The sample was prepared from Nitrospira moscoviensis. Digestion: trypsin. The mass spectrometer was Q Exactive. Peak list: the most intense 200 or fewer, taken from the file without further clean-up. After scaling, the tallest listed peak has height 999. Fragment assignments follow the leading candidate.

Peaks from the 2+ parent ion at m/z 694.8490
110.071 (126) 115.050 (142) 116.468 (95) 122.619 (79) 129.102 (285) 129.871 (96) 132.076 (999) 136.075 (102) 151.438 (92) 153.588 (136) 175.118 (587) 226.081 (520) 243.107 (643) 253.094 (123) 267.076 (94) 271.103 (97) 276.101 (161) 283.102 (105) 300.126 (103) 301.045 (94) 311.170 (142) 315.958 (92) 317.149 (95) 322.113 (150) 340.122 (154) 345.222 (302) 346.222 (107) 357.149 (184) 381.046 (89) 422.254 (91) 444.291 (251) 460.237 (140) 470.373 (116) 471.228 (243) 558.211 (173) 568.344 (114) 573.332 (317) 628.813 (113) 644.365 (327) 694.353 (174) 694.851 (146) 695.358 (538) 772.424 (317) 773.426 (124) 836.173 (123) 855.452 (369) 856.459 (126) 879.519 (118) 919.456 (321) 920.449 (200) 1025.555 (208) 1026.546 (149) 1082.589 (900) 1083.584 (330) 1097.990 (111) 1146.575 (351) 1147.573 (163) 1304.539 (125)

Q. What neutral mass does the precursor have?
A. 1387.683 Da, i.e. (m/z − 1.00728) × 2.

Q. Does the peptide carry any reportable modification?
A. The answer is yes: oxidation on M6.

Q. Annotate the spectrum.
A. internal GG 115.050; y1 175.118; b2-NH3 226.081; b2 243.107; internal M[Oxidation]Q 276.101; b3-NH3 283.102; b3 300.126; b4-NH3 340.122; y3 345.222; b4 357.149; y4 444.291; y8(2+) 460.237; y5 573.332; y12-H2O(2+) 628.813; y6 644.365; p(2+) 694.851; y7 772.424; y7+i 773.426; y8 919.456; y11-CH4SO 1082.589; y11-CH4SO+i 1083.584; y11 1146.575; y11+i 1147.573

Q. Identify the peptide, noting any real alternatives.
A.
* NQGGIM[Oxidation]QAEVAVR, 0.99

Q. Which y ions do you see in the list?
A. y1, y3, y4, y5, y6, y7, y8 and y11.

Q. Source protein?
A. Putative Outer membrane protein TolC (NITMOv2_2412, A0A0K2GDZ7), residues 329 to 341.

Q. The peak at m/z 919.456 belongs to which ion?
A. The m/z 919.456 peak is y8, meaning the last 8 residues (MQAEVAVR), charge 1+.